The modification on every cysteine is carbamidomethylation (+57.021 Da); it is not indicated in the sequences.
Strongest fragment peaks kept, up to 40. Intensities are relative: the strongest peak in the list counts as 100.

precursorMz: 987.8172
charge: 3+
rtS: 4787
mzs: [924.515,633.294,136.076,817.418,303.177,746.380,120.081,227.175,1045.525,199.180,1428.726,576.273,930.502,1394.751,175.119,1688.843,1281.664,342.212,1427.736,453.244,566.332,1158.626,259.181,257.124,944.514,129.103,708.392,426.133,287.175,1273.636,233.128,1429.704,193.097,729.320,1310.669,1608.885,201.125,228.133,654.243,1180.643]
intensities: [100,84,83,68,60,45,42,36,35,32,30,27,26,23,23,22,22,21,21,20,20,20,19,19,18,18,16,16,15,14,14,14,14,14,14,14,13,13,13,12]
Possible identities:
  LIYPAMQVSDIFYM(+15.99)DLDIALGGTDQR (0.60)
  LIYPAM(+15.99)QVSDIFYMDLDIALGGTDQR (0.30)
Positional isomers that this scan does not fully resolve.
Labelled peaks, assuming the first:
* 120.081 = immonium F
* 136.076 = immonium Y
* 175.119 = y1
* 199.180 = a2
* 227.175 = b2
* 228.133 = QV internal
* 303.177 = y2
* 426.133 = YM(+15.99)D internal
* 576.273 = y5
* 633.294 = y6
* 746.380 = y7
* 930.502 = y9
* 1045.525 = y10
* 1273.636 = y12

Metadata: The sample: organism: Metallosphaera javensis; material: whole cells; treatment: none (host monoculture). Enzyme used for proteolysis: trypsin. Peptides were fragmented with HCD and the spectra were recorded on Orbitrap Exploris 480.